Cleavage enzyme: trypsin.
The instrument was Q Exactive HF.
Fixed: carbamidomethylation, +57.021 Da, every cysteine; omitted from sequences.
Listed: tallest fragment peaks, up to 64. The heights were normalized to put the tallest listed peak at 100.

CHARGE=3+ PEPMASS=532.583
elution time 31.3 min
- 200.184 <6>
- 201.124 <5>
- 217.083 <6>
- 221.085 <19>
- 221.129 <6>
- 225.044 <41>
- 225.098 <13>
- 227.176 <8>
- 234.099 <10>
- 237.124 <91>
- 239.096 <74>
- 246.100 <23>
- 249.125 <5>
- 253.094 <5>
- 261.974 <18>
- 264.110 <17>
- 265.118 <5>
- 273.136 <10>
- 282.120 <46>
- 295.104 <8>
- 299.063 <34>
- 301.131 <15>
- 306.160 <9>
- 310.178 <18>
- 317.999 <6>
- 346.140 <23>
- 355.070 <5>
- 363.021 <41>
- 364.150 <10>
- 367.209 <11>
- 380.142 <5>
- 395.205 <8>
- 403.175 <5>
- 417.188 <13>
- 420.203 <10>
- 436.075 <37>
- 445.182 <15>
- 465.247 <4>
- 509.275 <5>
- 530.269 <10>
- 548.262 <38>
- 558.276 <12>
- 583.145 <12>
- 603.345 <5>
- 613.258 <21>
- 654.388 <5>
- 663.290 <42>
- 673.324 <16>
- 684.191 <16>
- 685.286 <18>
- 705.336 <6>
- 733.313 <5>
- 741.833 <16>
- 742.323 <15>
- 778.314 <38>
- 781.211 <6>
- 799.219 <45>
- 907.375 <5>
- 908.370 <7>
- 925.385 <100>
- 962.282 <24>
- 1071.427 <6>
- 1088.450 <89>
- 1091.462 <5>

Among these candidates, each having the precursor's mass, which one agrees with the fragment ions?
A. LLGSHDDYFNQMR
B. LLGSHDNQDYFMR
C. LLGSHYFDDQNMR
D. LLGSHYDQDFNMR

C
b and y ion matches: 7 for A, 6 for B, 11 for C and 8 for D.

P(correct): 99%
Ions assigned: 227.176 is b2, 264.110 is int(GSH-H2O), 282.120 is int(GSH), 306.160 is y2, 395.205 is int(LGSH), 403.175 is y3-NH3, 420.203 is y3, 445.182 is int(GSHY), 548.262 is y4, 613.258 is y9++, 663.290 is y5, 685.286 is y11++, 733.313 is y12-NH3++, 741.833 is y12++, 778.314 is y6, 907.375 is y7-H2O, 925.385 is y7, 1071.427 is y8-NH3, 1088.450 is y8